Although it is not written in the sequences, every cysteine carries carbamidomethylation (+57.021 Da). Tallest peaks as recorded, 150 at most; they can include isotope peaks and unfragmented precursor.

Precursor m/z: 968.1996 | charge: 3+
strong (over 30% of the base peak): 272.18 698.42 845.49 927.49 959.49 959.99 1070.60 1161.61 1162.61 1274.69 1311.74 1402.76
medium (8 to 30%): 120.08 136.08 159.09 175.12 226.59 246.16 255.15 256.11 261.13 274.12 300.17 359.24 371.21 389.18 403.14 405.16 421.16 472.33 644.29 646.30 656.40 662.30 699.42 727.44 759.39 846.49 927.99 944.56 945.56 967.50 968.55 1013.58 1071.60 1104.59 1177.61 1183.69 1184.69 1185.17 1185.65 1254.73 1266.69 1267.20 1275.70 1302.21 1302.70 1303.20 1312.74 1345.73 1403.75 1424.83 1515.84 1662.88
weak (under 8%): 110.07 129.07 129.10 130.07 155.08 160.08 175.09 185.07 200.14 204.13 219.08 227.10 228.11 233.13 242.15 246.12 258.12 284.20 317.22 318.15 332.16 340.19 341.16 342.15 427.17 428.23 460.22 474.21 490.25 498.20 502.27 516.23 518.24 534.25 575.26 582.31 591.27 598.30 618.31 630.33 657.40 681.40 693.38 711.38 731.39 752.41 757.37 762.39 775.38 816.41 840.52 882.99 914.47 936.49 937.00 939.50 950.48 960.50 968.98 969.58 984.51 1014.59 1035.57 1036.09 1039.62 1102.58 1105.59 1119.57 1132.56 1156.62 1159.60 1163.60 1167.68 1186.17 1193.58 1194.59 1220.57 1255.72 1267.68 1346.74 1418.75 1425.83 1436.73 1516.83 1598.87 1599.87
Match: WLAYGEIINGRFAMLGAAGAIAPEILGK
Posterior probability: 90%
Close rivals: none in contention
Modifications: none | Chemical formula: C135H212N34O35S | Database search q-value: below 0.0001 | Residues the ladder does not order: W1-L2, G5-I7, I8-L15, G16-A17, A18-A20, P23-I25, G27-K28
Fragment assignments: 959.49 [b18-NH3^2+] | 959.99 [b18-NH3^2+ 13C] | 272.18 [a2] | 159.09 [imm W] | 656.40 [y6] | 300.17 [b2] | 727.44 [y7] | 371.21 [b3] | 136.08 [imm Y] | 1302.70 [y26^2+ 13C] | 1302.21 [y26^2+] | 120.08 [imm F] | 1303.20 [y26^2+ 13C2] | 1185.17 [y24^2+] | 1266.69 [y25^2+] | 129.10 [y1-H2O] | 317.22 [y3] | 657.40 [y6 13C] | 1039.62 [y11] | 1167.68 [y13] | 204.13 [y2] | 960.50 [b18-NH3^2+ 13C2] | 1035.57 [y21^2+] | 840.52 [y8]

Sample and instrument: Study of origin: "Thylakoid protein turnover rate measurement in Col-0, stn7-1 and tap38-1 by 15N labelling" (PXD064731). The sample analysed here came from Arabidopsis thaliana. Sample conditions: strain: Col-0; genotype: wild type; treatment: 15N metabolic labelling. The peptides result from digestion with trypsin. MS2 spectra: HCD, acquired on Orbitrap Exploris 240.